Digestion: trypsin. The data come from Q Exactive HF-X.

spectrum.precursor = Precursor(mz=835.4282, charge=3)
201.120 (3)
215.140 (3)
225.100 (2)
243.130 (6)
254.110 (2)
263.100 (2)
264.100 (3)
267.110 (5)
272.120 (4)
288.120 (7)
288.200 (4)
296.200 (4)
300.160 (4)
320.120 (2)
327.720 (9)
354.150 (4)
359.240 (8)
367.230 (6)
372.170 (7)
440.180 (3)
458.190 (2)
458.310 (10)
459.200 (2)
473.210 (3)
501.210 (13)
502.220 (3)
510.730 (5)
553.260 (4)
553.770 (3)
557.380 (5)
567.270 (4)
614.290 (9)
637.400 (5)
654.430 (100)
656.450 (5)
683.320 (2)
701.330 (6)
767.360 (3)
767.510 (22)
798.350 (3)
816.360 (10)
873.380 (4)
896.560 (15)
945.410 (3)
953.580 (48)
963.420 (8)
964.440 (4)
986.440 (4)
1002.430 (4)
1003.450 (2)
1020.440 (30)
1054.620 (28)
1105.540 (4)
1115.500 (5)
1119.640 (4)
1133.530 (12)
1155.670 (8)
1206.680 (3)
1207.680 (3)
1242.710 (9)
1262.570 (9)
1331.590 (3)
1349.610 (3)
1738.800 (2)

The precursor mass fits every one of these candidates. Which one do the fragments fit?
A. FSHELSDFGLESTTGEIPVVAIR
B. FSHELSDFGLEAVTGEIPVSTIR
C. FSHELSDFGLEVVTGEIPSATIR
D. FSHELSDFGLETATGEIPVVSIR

A, which is FSHELSDFGLESTTGEIPVVAIR. Matched fragment ions of the b and y series: 24 for A, 14 for B, 13 for C and 13 for D.

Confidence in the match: 0.99
Ions assigned: SH internal 225.100, HE internal 267.110, TGE internal 288.120, y2 288.200, PVV internal 296.200, y6 2+ 327.720, b3-H2O 354.150, y3 359.240, b3 372.170, y4 458.310, b8-H2O 2+ 473.210, b4 501.210, b9 2+ 510.730, y5 557.380, b10 2+ 567.270, b5 614.290, y6-NH3 637.400, y6 654.430, b6-H2O 683.320, b6 701.330, b14-H2O 2+ 767.360, y7 767.510, b7-H2O 798.350, b7 816.360, y8 896.560, b8-H2O 945.410, y9 953.580, b8 963.420, b9-H2O 1002.430, b9 1020.440, y10 1054.620, a10 1105.540, b10-H2O 1115.500, b10 1133.530, y11 1155.670, y12 1242.710, b11 1262.570, b12-H2O 1331.590, b12 1349.610